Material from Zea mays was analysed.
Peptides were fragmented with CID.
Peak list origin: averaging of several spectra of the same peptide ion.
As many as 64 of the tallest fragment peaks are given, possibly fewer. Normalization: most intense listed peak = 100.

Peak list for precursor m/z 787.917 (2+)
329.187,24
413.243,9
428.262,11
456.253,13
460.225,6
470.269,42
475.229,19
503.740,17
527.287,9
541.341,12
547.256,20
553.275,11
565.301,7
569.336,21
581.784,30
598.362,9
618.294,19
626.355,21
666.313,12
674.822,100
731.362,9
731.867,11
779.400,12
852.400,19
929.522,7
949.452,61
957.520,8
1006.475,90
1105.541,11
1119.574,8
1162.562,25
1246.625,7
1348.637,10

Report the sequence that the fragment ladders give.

Precursor m/z = 787.917, charge = 2+, neutral mass = 1573.819 Da.

y series, read from the C-terminus, starting from water plus a proton (19.018):
y ion 329.187: +310.169 = residues left unassigned
y ion 460.225: +131.038 = M
y ion 547.256: +87.031 = S
y ion 618.294: +71.038 = A
y ion 852.400: +234.106 = possibly A + Y, or F + S, or H + P (order not shown)
y ion 949.452: +97.052 = P
y ion 1006.475: +57.023 = G
y ion 1105.541: +99.066 = V
y ion 1162.562: +57.021 = G
y ion 1348.637: +186.075 = W
Gap from the last y ion to MH+: 226.19 = residues left unassigned

With a proton (1.007) as the starting point, the b ladder from the N-terminus reads:
b ion 470.269: +469.262 = residues left unassigned
b ion 569.336: +99.067 = V
b ion 626.355: +57.019 = G
b ion 957.520: +331.165 = residues left unassigned
b ion 1246.625: +289.105 = possibly C + W (order not shown)
MH+ - H2O - last b ion: 310.19 = residues left unassigned

These singly charged ions give only part of the sequence: (226.19 Da)WGVGP(234.106 Da)ASM(310.169 Da).

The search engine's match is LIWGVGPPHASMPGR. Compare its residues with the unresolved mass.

226.19: LI, 226.168 by calculation
234.106: PH, 234.112 by calculation
310.169: PGR, 310.175 by calculation
Total: 1573.819 Da calculated, 1573.819 Da from the precursor.

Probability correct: 99%
Assigned peaks: 329.187: y3 | 456.253: IWGV internal | 460.225: y4 | 470.269: b4 | 475.229: y9^2+ | 503.740: y10^2+ | 541.341: a5 | 547.256: y5 | 553.275: y11^2+ | 569.336: b5 | 581.784: y12^2+ | 598.362: a6 | 618.294: y6 | 626.355: b6 | 666.313: y13-NH3^2+ | 674.822: y13^2+ | 731.362: y14^2+ | 731.867: y14^2+ M+1 | 852.400: y8 | 929.522: a9 | 949.452: y9 | 957.520: b9 | 1006.475: y10 | 1105.541: y11 | 1162.562: y12 | 1246.625: b12 | 1348.637: y13